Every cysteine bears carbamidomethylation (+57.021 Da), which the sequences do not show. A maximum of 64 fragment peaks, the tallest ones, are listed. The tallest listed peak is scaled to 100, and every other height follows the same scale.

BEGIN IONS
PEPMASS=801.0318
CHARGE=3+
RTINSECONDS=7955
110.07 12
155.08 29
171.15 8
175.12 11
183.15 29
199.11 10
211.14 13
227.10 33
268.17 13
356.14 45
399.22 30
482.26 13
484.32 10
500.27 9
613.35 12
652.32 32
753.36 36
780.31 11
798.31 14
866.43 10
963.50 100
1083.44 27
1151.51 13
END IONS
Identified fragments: 110.07 imm(H) | 175.12 y1 | 183.15 int. PL-CO | 199.11 int. PE-CO | 211.14 int. PL | 227.10 int. PE | 356.14 int. PEE | 482.26 y8^2 | 652.32 y5 | 753.36 y6 | 780.31 b7-H2O | 798.31 b7 | 866.43 y7 | 963.50 y8 | 1083.44 b10
Best candidate: ESGHSNWLGDPEEPLTGFSWR, probability 0.90
Mods: none; Theoretical neutral mass: 2400.0771 Da; Precursor mass error: -1.5 ppm; Explained intensity: 76%; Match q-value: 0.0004; Source protein: Atlastin-3 (ATL3, Q6DD88); Position in protein: 89-109; Organism: Homo sapiens; Observed mass: 2400.074 Da

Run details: Sample from Homo sapiens. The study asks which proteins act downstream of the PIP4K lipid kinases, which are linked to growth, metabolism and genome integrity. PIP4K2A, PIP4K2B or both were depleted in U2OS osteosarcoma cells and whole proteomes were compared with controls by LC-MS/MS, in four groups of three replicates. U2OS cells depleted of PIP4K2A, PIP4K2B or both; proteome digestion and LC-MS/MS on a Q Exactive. Recorded for this sample: strain: U2OS; material: cells. Proteins were cut into peptides with trypsin. Which instrument? Q Exactive.